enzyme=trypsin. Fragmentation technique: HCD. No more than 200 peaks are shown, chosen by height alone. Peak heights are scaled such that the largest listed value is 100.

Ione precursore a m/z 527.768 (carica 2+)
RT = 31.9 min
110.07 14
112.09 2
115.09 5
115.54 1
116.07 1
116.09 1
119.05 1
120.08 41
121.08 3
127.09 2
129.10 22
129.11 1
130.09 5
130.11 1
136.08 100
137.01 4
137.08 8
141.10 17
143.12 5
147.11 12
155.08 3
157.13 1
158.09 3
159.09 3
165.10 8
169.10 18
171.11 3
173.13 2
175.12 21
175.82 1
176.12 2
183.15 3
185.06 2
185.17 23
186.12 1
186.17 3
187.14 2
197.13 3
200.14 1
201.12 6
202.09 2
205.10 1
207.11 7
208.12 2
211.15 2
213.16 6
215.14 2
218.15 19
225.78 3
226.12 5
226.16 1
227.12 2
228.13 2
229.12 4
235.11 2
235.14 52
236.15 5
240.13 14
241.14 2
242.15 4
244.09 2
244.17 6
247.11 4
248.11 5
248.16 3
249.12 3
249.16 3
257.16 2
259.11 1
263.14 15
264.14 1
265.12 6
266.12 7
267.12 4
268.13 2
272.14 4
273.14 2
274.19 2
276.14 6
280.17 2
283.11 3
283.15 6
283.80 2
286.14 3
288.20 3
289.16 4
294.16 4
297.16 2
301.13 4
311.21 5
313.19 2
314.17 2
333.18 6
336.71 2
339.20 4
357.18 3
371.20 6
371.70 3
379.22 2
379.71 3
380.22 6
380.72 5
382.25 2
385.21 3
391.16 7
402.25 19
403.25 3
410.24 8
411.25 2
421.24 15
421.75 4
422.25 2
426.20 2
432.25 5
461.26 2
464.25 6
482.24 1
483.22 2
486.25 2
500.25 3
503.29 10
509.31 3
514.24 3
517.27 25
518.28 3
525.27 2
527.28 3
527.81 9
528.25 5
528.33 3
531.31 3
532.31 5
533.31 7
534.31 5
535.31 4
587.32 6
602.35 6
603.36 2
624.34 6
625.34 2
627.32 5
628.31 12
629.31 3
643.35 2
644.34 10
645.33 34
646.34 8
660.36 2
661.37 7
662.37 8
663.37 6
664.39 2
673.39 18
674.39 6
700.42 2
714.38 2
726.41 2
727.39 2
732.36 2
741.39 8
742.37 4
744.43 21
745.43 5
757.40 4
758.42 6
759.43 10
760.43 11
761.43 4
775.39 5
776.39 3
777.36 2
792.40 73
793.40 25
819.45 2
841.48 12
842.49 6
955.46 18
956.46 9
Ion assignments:
- 175.12: y_1 +R
- 289.16: y_2 +N
- 402.25: y_3 +L
- 517.27: y_4 +D
- 645.33: y_5 +Q
- 792.40: y_6 +F
- 955.46: y_7 +Y
- 263.14: b_2 +VY
- 158.09: y_1-NH3
- 272.14: y_2-NH3
- 385.21: y_3-NH3
- 500.25: y_4-NH3
- 627.32: y_5-H2O
- 628.31: y_5-NH3
- 235.14: a_2
- 201.12: internal-DL-CO
- 229.12: internal-DL
- 244.09: internal-QD
- 276.14: internal-FQ
- 357.18: internal-QDL
- 391.16: internal-FQD
- 112.09: R-NH3 immonium
- 120.08: F immonium
- 129.11: R immonium
- 136.08: Y immonium
- 121.08: F immonium isotope
- 137.08: Y immonium isotope
- 176.12: y_1 isotope
- 236.15: a_2 isotope
- 264.14: b_2 isotope
- 403.25: y_3 isotope
- 518.28: y_4 isotope
- 629.31: y_5-NH3 isotope
- 646.34: y_5 isotope
- 793.40: y_6 isotope
- 956.46: y_7 isotope
Best match: VYFQDLNR (99%)
Modified residues: none
Chemical formula: C48H71N13O14
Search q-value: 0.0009
Measured neutral mass: 1053.521 Da